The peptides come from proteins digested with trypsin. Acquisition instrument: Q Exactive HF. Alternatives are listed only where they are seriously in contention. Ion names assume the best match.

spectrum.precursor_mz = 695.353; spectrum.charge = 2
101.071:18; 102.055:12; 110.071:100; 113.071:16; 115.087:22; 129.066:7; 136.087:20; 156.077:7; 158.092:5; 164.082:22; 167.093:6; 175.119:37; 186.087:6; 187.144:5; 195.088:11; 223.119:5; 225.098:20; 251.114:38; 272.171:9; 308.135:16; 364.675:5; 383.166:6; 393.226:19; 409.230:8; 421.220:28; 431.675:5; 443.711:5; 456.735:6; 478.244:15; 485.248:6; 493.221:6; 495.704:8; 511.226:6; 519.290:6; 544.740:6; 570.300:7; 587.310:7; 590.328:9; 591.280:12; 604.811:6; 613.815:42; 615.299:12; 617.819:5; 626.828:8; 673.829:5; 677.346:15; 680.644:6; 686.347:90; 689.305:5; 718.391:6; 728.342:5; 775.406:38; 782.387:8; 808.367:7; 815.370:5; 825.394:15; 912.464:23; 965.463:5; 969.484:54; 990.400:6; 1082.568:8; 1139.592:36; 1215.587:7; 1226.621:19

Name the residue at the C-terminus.
Arginine (R)

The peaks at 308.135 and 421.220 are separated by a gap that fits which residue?
Taking the difference yields 113.085, in agreement with leucine or isoleucine (L/I), residue mass 113.084.

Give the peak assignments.
101.071 Imm-Q | 110.071 Imm-H | 136.087 a1 | 158.092 y1-NH3 | 164.082 b1 | 167.093 internal GH-CO | 175.119 y1 | 186.087 internal GQ | 195.088 internal GH | 223.119 a2 | 251.114 b2 | 308.135 b3 | 393.226 a4 | 421.220 b4 | 456.735 y9 2+ | 478.244 b5 | 485.248 y10 2+ | 519.290 y5 | 570.300 y12 2+ | 590.328 y6 | 604.811 y13-H2O 2+ | 613.815 y13 2+ | 615.299 b6 | 686.347 prec-H2O 2+ | 775.406 y8 | 912.464 y9 | 969.484 y10 | 1082.568 y11 | 1139.592 y12 | 1215.587 b13 | 1226.621 y13

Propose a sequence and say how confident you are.
[Delta:H(2)C(2)]-HSGIGHGQASSAVR [very likely]

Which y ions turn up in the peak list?
y1, y5, y6, y8, y9, y10, y11, y12 and y13.

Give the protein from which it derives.
Filaggrin (FLG, P20930), residues 2019 to 2032.

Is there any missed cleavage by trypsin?
The peptide contains none.